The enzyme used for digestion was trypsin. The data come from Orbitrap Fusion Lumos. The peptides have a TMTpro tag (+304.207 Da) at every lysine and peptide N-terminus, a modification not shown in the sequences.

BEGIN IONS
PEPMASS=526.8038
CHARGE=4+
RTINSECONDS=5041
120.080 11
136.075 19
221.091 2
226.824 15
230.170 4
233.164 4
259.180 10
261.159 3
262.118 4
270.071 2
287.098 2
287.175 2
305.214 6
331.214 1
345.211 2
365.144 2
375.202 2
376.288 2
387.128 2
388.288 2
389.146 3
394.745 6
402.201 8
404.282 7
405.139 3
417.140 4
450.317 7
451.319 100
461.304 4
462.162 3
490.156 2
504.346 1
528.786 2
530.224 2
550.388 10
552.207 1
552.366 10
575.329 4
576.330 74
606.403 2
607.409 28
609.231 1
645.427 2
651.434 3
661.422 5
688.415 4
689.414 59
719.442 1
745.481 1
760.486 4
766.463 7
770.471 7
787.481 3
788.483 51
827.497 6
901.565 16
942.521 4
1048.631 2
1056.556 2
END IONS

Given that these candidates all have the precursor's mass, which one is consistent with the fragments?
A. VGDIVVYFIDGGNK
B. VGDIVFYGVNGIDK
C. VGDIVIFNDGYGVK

Answer: C (VGDIVIFNDGYGVK). Count of matched b and y ions: 6 for A, 6 for B and 15 for C.

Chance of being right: 99%
Identified fragments: Imm-F 120.080; Imm-Y 136.075; int. GY 221.091; int. IF-CO 233.164; int. IF 261.159; int. FN 262.118; int. NDG 287.098; whole tag 305.214; int. IFN 375.202; a1 376.288; b1 404.282; y1 451.319; b2 461.304; y7²⁺ 528.786; y2 550.388; b3 576.330; y3 607.409; a4 661.422; b4 689.414; a5 760.486; y4 770.471; b5 788.483; y5 827.497; b6 901.565; y6 942.521; b7 1048.631; y7 1056.556